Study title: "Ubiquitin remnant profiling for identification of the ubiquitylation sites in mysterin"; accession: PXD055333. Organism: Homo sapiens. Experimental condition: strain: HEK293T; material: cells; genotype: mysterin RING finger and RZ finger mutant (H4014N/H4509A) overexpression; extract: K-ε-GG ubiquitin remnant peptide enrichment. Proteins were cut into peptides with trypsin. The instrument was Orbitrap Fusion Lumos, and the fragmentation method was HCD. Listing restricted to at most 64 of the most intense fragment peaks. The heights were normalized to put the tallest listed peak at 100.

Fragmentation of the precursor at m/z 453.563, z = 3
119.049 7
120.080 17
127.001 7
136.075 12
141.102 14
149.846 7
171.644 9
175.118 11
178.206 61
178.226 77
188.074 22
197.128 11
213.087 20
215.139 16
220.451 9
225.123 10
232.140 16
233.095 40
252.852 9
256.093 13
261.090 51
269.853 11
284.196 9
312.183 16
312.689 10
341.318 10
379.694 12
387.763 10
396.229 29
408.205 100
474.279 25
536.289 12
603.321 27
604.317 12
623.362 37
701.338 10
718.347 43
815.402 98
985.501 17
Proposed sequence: MEIGLPDEK[GG]GR, probability 99%
Modifications: a diglycine remnant of ubiquitin on K9
Backbone bonds with an ion: 8 of 10
Protein: Vesicle-fusing ATPase (NSF, P46459)
Location: 393-403
Neutral mass: 1357.667 Da
Residues the ladder does not order: M1-E2, G4-L5
Annotated peaks: y1 = 175.12 | int. PD = 213.09 | y2 = 232.14 | a2 = 233.10 | b2 = 261.09 | int. IGL = 284.20 | y6^2 = 408.21 | y3 = 474.28 | y4 = 603.32 | y5 = 718.35 | y6 = 815.40 | y8 = 985.50